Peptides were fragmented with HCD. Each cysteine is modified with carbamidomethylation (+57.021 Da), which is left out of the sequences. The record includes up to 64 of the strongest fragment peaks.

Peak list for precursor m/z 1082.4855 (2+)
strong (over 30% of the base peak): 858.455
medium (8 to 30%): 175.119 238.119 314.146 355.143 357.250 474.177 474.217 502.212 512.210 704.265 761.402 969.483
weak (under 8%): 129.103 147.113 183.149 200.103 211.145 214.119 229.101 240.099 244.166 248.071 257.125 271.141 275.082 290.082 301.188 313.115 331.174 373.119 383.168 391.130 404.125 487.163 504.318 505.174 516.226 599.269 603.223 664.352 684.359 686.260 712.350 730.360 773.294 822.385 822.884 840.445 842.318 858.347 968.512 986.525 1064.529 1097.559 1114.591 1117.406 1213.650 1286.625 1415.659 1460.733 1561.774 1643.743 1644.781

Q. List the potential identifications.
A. (carb)-GVNCETSCVQQPPCFPLK
Chance of being right: 99%

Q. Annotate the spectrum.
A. [(147.113, "y1"), (357.250, "y3"), (504.318, "y4"), (664.352, "y5"), (761.402, "y6"), (858.455, "y7"), (986.525, "y8"), (1213.650, "y10"), (200.103, "b2"), (314.146, "b3"), (474.177, "b4"), (603.223, "b5"), (704.265, "b6"), (129.103, "y1-H2O"), (969.483, "y8-NH3"), (1097.559, "y9-NH3"), (686.260, "b6-H2O"), (773.294, "b7-H2O"), (183.149, "PL-CO internal"), (211.145, "PL internal"), (214.119, "VN internal"), (248.071, "SC internal"), (257.125, "QQ internal"), (275.082, "NC internal"), (290.082, "CE internal"), (355.143, "PPC internal"), (373.119, "CET-H2O internal"), (391.130, "CET internal"), (404.125, "NCE internal"), (502.212, "PPCF internal"), (505.174, "NCET internal"), (516.226, "CVQQ internal"), (599.269, "PPCFP internal"), (712.350, "PPCFPL internal")]

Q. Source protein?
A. Myeloperoxidase (MPO, P05164), residues 278 to 295.

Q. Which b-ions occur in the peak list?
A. b2, b3, b4, b5 and b6.

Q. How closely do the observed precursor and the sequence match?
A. The error is +0.8 ppm, given a calculated m/z of 1082.4846.